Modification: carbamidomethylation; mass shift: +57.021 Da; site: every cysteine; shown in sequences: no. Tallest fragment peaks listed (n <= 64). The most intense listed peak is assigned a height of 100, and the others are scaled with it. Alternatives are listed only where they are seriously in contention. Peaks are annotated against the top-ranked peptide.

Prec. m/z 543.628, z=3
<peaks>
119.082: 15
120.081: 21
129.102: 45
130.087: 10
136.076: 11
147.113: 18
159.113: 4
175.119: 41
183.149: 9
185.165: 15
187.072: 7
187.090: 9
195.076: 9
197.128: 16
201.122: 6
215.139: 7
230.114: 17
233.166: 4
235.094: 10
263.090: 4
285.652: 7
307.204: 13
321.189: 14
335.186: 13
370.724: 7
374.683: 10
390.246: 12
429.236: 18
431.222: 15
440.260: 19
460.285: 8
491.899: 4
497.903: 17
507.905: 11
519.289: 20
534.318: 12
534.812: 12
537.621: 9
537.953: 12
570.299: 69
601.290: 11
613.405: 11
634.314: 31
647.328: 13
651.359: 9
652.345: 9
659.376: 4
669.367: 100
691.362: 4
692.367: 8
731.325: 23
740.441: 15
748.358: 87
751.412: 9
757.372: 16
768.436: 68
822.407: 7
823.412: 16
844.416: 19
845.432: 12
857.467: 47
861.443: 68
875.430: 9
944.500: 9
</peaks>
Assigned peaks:
mz,ion
175.119,y1
390.246,y3
519.289,y4
634.314,y5
748.358,y6
374.683,y6++
861.443,y7
431.222,y7++
570.299,b5
285.652,b5++
669.367,b6
335.186,b6++
768.436,b7
731.325,y6-NH3
844.416,y7-NH3
651.359,b6-H2O
652.345,b6-NH3
751.412,b7-NH3
740.441,a7
537.621,prec-H2O+++
537.953,prec-NH3+++
Call: QRGIDVVLNDESKR
Estimated confidence: very high
Mods: none | Monoisotopic mass: 1627.8642 Da | Explained intensity: 54% | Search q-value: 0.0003 | Precursor neutral mass: 1627.862 Da | Residues the ladder does not order: Q1-D5, S12-K13

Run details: Digestion protease: trypsin. Acquired on Q Exactive HF.